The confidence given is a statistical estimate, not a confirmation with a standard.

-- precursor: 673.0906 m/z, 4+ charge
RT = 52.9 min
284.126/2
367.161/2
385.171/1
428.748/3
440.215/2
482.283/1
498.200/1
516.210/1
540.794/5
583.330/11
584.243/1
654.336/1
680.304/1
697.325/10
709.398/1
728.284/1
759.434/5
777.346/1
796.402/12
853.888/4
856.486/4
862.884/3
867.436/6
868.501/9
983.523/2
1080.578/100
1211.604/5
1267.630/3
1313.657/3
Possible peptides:
#1 WNDPAIVALNPDATMPDATITAVHR | probable
Elemental formula: C118H185N33O37S
Calculated monoisotopic mass: 2688.3330 Da
Mass error: +0.1 ppm
Explained intensity: 84%
Bonds covered: 10 of 24
Species: Clavibacter nebraskensis
Measured neutral mass: 2688.333 Da
Fragment annotation: 284.126 -> internal-DPA | 385.171 -> internal-PDAT | 440.215 -> internal-LNPD | 482.283 -> y4 | 516.210 -> internal-PDATM | 540.794 -> y10(2+) | 583.330 -> y5 | 584.243 -> b5 | 680.304 -> b6-NH3 | 697.325 -> b6 | 796.402 -> b7 | 867.436 -> b8 | 868.501 -> y8 | 983.523 -> y9 | 1080.578 -> y10 | 1211.604 -> y11

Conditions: Sample from Clavibacter nebraskensis NCPPB 2581. Recorded for this sample: material: bacterial secretome; strain: DOAB232 (weakly aggressive); medium: tomato xylem sap (non-host). Proteolysis: trypsin. Measurements were performed with Q Exactive as the instrument.